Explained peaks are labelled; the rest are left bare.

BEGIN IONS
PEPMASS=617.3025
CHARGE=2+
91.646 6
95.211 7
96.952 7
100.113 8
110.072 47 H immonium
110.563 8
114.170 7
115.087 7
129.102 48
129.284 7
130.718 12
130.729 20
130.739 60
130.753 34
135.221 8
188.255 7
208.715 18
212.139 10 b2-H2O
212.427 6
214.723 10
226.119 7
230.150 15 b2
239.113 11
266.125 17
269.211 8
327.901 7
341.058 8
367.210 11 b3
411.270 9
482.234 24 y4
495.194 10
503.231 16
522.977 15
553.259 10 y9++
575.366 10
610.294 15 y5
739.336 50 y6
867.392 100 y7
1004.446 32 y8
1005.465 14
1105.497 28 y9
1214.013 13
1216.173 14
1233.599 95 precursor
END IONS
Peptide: KTHQEQGRSY
Probability correct: 0.99
Alternative assignments: n/a
PTMs: none
Matched intensity: 50%
Neutral mass: 1232.590 Da
Residues the ladder does not order: G7-Y10

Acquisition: Sampled organism(s): Homo sapiens. Sample details: material: leukemic blasts; clinical group: acute myeloid leukemia; extract: MHC class I peptides. No protease was used to prepare these peptides. Acquisition instrument: Q Exactive HF.